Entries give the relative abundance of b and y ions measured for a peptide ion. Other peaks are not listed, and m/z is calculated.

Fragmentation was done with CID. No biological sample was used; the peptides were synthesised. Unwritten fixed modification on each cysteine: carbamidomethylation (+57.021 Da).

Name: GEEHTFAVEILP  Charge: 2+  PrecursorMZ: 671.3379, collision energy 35
229.1547(2.0%) = y2
471.2813(3.0%) = y4
500.7222(1.0%) = b9^2+
557.2642(31.0%) = b10^2+
578.3058(2.0%) = y10^2+
613.8062(100.0%) = b11^2+
641.3868(1.0%) = y6
642.8271(9.0%) = y11^2+
871.3945(8.0%) = b8
1000.4371(2.0%) = b9
1113.5211(11.0%) = b10
1226.6052(15.0%) = b11

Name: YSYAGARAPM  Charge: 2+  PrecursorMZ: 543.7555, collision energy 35
247.1111(25.0%) = y2
251.1026(12.0%) = b2
318.1482(9.0%) = y3
414.1660(16.0%) = b3
418.7078(30.0%) = y8^2+
420.7036(3.0%) = b8^2+
462.2238(2.0%) = y9^2+
469.2299(8.0%) = b9^2+
474.2493(15.0%) = y4
485.2031(30.0%) = b4
602.3079(100.0%) = y6
613.2617(4.0%) = b6
673.3450(47.0%) = y7
769.3628(14.0%) = b7
836.4083(40.0%) = y8
840.3999(40.0%) = b8
923.4404(5.0%) = y9

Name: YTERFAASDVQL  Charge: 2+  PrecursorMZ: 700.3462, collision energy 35
260.1605(17.0%) = y2
359.2289(7.0%) = y3
420.2060(2.0%) = b7^2+
463.7220(2.0%) = b8^2+
474.2558(7.0%) = y4
503.7694(3.0%) = y9^2+
521.2354(23.0%) = b9^2+
550.2620(11.0%) = b4
561.2878(40.0%) = y5
568.2908(5.0%) = y10^2+
570.7697(38.0%) = b10^2+
618.8146(5.0%) = y11^2+
632.3250(19.0%) = y6
634.7990(100.0%) = b11^2+
703.3621(1.0%) = y7
768.3675(36.0%) = b6
839.4046(52.0%) = b7
850.4305(5.0%) = y8
926.4366(35.0%) = b8
1006.5316(3.0%) = y9
1041.4636(34.0%) = b9
1135.5742(4.0%) = y10
1140.5320(87.0%) = b10
1268.5906(2.0%) = b11